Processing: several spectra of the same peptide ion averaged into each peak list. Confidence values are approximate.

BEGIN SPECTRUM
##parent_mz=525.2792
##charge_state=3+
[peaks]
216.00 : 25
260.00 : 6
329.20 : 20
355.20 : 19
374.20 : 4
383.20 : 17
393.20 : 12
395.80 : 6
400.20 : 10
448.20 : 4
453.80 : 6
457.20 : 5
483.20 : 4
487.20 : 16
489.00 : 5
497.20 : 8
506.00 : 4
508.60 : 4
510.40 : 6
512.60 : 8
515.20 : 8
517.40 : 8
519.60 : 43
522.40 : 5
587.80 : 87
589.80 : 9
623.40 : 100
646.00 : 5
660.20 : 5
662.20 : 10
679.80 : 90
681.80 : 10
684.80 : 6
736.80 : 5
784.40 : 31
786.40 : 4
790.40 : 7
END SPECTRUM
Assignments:
487.20  y4
784.40  y7
393.20  y7++
522.40  y9++
587.80  y10++
623.40  y11++
679.80  y12++
736.80  y13++
216.00  b2
329.20  b3
400.20  b4
662.20  b6
790.40  b7
395.80  b7++
383.20  b4-NH3
519.60  p-H2O+++
What it could be:
- TNLAMMKPSLPGWK, probability 0.99
Modified residues: none | Elemental formula: C71H116N18O18S2 | Theoretical neutral mass: 1572.8156 Da

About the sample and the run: The sample derives from Danio rerio. For these spectra the fragmentation method was CID. Fragment m/z values are accurate only to about 0.5.